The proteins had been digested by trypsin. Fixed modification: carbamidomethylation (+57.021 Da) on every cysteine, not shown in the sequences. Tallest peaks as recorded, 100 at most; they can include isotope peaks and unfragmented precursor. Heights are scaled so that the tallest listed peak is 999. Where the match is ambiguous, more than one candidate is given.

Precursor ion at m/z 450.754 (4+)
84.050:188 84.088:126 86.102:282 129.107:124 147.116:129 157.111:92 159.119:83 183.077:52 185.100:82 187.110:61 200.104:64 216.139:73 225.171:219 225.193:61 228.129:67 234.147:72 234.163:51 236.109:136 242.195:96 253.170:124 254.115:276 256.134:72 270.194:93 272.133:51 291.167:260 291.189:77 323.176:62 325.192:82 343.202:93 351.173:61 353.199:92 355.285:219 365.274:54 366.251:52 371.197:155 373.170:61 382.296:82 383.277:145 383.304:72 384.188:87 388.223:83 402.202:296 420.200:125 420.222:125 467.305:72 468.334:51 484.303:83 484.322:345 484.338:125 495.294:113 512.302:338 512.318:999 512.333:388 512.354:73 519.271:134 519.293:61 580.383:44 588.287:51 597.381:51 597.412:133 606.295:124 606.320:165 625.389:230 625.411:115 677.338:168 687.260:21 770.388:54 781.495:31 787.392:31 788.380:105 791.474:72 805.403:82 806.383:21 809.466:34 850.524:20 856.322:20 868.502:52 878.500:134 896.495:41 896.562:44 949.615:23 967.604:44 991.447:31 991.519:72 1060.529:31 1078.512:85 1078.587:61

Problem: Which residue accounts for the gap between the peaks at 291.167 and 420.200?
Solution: Spacing 129.033 -> glutamate (E), residue mass 129.043.

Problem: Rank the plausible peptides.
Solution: RIIEIPSSVQASVEGSK
P(correct): 0.99
Could also be: none in contention

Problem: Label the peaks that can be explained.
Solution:
512.318,b4
484.322,a4
402.202,y4-H2O
291.167,y3
355.285,a3
677.338,y7
606.320,y6
371.197,int PSSV
383.277,b3
519.271,y5
878.500,b8-H2O
597.412,a5
147.116,y1
420.200,y4
253.170,b2-NH3
625.411,b5
495.294,b4-NH3
788.380,y8-NH3
242.195,a2
270.194,b2
1078.512,y11
805.403,y8
216.139,y2-H2O
234.147,y2
791.474,b7-H2O
991.519,y10
200.104,int QA
187.110,int SV
373.170,int SVEG
365.274,b3-H2O
366.251,b3-NH3
588.287,y12++
896.495,b8
809.466,b7
787.392,y8-H2O
781.495,a7
1060.529,y11-H2O

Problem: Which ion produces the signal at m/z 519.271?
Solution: m/z 519.271, ion y5, the last 5 residues (VEGSK), charge 1+.

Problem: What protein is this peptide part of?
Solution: Large ribosomal subunit protein uL6 (rplF, P56034, Helicobacter pylori), residues 7 to 23.

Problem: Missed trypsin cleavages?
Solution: 1 in total, after R1.